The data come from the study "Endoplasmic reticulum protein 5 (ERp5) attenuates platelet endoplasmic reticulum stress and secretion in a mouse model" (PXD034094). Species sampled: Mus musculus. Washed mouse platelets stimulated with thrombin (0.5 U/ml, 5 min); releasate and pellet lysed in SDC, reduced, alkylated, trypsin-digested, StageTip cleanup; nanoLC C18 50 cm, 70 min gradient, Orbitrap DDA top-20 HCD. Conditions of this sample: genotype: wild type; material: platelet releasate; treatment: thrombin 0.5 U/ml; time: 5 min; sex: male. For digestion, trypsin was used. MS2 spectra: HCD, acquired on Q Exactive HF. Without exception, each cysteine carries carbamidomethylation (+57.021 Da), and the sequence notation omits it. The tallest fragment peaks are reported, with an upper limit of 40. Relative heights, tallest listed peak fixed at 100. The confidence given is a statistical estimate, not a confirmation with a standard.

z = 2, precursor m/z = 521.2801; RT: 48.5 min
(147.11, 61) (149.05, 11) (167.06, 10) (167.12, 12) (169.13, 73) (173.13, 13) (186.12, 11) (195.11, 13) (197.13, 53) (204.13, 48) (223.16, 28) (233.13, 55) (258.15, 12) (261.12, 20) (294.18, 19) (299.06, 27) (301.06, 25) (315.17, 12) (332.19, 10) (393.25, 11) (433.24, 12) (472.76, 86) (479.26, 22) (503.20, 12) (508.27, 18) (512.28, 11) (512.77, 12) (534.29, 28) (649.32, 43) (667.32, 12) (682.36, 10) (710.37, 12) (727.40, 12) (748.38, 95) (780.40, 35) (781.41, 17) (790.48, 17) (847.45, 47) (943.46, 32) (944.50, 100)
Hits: {"PPVVDTTQGK": 0.99}
Chemical formula: C45H76N12O16
Calculated mass: 1040.5502 Da
Precursor error: -4.4 ppm
From protein: Carboxylesterase 1C (Ces1c, P23953)
Taxon: Mus musculus
Order taken from the database: none
Fragment annotation: y1 = 147.11 | a2 = 167.12 | int(PV-CO) = 169.13 | y2-H2O = 186.12 | b2 = 195.11 | int(PV) = 197.13 | y2 = 204.13 | b3 = 294.18 | y3-NH3 = 315.17 | y3 = 332.19 | b4 = 393.25 | y4 = 433.24 | y9(2+) = 472.76 | b5 = 508.27 | prec-H2O(2+) = 512.28 | prec-NH3(2+) = 512.77 | y5 = 534.29 | y6 = 649.32 | b7 = 710.37 | y7 = 748.38 | y8 = 847.45 | y9 = 944.50